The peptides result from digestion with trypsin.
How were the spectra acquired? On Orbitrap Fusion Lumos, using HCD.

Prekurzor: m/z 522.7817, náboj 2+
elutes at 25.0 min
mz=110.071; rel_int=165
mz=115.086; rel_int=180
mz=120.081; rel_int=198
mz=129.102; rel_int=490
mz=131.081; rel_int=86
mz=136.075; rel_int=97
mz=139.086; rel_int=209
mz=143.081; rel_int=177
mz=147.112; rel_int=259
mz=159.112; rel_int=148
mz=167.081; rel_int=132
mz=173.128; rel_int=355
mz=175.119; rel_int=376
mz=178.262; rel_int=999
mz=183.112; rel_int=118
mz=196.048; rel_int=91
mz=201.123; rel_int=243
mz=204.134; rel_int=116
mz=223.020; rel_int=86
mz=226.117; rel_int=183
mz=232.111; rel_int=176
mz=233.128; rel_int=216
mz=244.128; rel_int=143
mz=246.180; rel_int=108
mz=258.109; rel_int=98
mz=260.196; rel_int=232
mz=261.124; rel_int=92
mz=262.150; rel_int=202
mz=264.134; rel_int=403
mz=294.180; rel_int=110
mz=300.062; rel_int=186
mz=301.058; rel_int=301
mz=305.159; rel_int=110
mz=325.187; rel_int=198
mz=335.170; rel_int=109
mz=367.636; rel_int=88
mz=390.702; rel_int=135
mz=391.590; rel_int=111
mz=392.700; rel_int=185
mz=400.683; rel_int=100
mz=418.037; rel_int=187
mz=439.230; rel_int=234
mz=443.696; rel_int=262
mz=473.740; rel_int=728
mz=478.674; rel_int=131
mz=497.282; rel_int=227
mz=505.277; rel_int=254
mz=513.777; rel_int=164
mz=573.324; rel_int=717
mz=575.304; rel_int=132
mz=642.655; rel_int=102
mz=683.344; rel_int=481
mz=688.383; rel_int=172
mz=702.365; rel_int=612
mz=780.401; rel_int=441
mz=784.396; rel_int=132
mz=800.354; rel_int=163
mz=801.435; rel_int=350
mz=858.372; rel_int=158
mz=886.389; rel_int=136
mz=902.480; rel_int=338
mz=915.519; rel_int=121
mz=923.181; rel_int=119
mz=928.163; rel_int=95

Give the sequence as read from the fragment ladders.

The uncharged mass of the precursor at m/z 522.7817 (2+) is 1043.549 Da.

From the C-terminus, the y series, with water plus one proton (19.018) as its origin:
y1 147.112: +128.094 = K
y2 246.180: +99.068 = V
y(n) 573.324: +327.144 = an open gap
y(n) 702.365: +129.041 = E
y(n) 801.435: +99.070 = V
y(n) 902.480: +101.045 = T
Taking the last y ion from MH+ leaves 142.08 = maybe A + A

b series, N-terminal residue first, counted from a proton (1.007):
b2 143.081: +142.074 = maybe A + A
b3 244.128: +101.047 = T

These steps get as far as <142.074>TVE<327.144>VK, leaving the gaps open.

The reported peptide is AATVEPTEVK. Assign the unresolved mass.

- AA: calculated 142.074, observed 142.074
- PTE: calculated 327.143, observed 327.144
Calculated mass 1043.550 Da; observed 1043.549 Da.

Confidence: secure, 99%
What each peak is: 147.112 [y1], 246.180 [y2], 573.324 [y5], 702.365 [y6], 801.435 [y7], 902.480 [y8], 143.081 [b2], 244.128 [b3], 129.102 [y1-H2O], 226.117 [b3-H2O], 325.187 [b4-H2O], 115.086 [a2], 513.777 [p-H2O 2+]